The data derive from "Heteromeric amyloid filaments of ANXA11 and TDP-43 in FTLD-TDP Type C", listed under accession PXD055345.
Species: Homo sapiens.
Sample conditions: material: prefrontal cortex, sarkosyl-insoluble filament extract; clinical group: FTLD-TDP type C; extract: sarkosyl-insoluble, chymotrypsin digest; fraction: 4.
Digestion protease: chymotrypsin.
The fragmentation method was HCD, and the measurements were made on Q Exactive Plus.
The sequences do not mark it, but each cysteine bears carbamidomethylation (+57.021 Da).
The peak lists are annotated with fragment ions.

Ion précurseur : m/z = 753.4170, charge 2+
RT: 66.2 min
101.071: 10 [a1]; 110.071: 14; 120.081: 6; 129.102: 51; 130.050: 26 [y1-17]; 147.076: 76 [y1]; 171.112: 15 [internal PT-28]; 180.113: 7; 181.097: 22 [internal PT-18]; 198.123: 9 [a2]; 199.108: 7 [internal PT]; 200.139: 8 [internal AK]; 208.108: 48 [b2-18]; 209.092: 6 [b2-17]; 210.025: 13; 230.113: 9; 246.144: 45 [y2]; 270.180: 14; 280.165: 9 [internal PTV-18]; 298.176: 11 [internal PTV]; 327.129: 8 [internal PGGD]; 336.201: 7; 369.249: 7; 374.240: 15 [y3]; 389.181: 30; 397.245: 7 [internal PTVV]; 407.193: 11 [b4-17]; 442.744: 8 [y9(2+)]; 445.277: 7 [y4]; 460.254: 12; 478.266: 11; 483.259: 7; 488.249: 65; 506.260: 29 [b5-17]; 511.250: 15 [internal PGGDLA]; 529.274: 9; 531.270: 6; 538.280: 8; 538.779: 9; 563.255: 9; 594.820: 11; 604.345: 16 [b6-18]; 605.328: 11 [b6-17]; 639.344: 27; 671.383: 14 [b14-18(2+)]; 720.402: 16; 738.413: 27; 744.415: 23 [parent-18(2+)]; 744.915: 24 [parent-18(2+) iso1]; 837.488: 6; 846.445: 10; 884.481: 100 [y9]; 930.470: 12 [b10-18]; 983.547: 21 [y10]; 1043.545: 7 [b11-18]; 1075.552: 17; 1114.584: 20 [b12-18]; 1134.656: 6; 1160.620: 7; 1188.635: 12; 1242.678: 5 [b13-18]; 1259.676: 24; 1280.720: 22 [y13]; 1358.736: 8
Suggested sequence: QPPTVVPGGDLAKVQ - 0.99
Modifications: none | Theoretical neutral mass: 1504.8249 Da | Precursor mass error: -3.6 ppm | Bond coverage: 7 of 14 | Order taken from the database: Q1-P2, P3-V5, P7-L11